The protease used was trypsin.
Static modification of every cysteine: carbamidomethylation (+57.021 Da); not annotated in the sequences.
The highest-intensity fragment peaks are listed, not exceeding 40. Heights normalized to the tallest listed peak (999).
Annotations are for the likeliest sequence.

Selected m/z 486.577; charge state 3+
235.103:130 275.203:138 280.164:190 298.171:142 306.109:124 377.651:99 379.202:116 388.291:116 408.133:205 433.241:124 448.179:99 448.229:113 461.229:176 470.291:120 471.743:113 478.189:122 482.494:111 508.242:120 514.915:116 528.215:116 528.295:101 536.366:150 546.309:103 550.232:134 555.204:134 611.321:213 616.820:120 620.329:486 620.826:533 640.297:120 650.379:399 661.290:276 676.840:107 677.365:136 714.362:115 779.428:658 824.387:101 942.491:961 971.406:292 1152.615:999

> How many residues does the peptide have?
Peptide length = 12 residues.

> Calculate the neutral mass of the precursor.
It is 1456.709 Da, since (m/z − 1.00728) × 3 gives that value.

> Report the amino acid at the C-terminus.
Residue: lysine (K).

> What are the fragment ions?
275.203 y2, 280.164 internal SPL-H2O, 298.171 internal SPL, 306.109 b3, 388.291 y3, 471.743 y7(2+), 528.295 y8(2+), 555.204 internal YEDF, 611.321 y10-H2O(2+), 620.329 y10(2+), 620.826 y10(2+) iso1, 650.379 y5, 661.290 b6-H2O, 676.840 y11-H2O(2+), 779.428 y6, 942.491 y7, 1152.615 y9

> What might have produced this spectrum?
SMSPLYEDFIKK (0.99)